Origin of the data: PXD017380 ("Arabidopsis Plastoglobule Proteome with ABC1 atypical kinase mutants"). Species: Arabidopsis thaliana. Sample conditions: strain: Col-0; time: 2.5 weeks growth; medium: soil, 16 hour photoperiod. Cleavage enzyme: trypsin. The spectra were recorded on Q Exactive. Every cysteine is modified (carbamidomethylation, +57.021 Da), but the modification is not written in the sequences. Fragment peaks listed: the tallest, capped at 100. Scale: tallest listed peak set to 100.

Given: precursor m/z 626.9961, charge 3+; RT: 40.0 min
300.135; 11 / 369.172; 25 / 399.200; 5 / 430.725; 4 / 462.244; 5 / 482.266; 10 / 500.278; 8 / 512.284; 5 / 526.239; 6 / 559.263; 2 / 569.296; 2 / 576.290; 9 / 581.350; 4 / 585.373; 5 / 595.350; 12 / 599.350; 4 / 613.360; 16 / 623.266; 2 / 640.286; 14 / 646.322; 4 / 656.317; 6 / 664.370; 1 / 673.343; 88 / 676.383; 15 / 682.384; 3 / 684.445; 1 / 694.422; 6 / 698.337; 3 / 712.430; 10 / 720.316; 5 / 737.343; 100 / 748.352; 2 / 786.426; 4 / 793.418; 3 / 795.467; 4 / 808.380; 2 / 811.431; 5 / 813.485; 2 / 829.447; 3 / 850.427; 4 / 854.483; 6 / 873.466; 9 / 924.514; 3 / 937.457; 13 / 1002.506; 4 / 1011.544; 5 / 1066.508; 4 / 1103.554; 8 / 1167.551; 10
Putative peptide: TVIEGLVTESLPNGM[+15.9949]FR - 99%
Theoretical neutral mass: 1877.9557 Da | Matched intensity: 80% | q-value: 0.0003 | Stretches of unproven order: T1-G5, G14-R17
Fragment matches: 369.172 (y_6++) | 462.244 (y_4-CH4SO) | 482.266 (b_5-H2O) | 500.278 (b_5) | 526.239 (y_4) | 576.290 (y_5-CH4SO) | 595.350 (b_6-H2O) | 613.360 (b_6) | 623.266 (y_5-NH3) | 640.286 (y_5) | 673.343 (y_6-CH4SO) | 694.422 (b_7-H2O) | 712.430 (b_7) | 720.316 (y_6-NH3) | 737.343 (y_6) | 786.426 (y_7-CH4SO) | 795.467 (b_8-H2O) | 813.485 (b_8) | 850.427 (y_7) | 873.466 (y_8-CH4SO) | 924.514 (b_9-H2O) | 937.457 (y_8) | 1002.506 (y_9-CH4SO) | 1011.544 (b_10-H2O) | 1066.508 (y_9) | 1103.554 (y_10-CH4SO) | 1167.551 (y_10)